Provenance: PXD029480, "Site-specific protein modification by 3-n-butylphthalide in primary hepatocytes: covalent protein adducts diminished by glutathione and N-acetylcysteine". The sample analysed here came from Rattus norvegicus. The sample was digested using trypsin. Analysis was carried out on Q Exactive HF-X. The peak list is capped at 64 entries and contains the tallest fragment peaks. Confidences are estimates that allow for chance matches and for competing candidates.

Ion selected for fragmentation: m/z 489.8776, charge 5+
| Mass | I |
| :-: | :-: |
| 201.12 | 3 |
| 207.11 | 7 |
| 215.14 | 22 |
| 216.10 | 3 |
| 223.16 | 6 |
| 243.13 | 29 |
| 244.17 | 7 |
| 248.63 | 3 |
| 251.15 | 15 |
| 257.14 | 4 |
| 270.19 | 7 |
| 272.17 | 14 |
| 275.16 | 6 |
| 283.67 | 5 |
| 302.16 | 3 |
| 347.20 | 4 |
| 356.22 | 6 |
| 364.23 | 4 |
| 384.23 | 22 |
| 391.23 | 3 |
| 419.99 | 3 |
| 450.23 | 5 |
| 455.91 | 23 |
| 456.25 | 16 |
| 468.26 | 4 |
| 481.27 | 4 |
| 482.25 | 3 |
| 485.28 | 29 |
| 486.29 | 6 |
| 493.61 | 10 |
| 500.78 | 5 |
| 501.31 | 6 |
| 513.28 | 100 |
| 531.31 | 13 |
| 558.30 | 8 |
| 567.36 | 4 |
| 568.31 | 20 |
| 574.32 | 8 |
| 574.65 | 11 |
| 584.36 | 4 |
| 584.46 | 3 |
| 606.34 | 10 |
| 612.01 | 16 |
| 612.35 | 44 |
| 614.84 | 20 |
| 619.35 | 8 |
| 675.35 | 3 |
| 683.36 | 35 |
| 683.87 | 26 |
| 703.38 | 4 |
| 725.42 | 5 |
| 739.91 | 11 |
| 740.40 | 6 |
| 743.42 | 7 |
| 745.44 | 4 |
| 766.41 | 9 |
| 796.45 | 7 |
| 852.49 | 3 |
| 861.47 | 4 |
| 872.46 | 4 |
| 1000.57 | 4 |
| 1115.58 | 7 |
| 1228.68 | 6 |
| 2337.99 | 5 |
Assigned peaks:
216.10	internal NT
248.63	b4-NH3²⁺
251.15	internal LH
257.14	b4²⁺
270.19	b2
272.17	y2
356.22	internal LEL
384.23	b3
455.91	y11³⁺
485.28	a4
493.61	y12³⁺
500.78	y8²⁺
501.31	y4
513.28	b4
531.31	y13³⁺
558.30	y9²⁺
568.31	b14³⁺
574.32	y14³⁺
574.65	y14³⁺ M+1
612.01	y15³⁺
612.35	b5
614.84	y10²⁺
683.36	y11²⁺
725.42	b6
739.91	y12²⁺
743.42	y6
796.45	y13²⁺
872.46	y7
1000.57	y8
1115.58	y9
1228.68	y10
Call: RINEVLELLHLDKEQNTKPR
Est. probability: 0.99
Theoretical neutral mass: 2444.3500 Da | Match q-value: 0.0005 | Measured neutral mass: 2444.352 Da | Order taken from the database: R1-I2, Q15-N16, T17-K18, P19-R20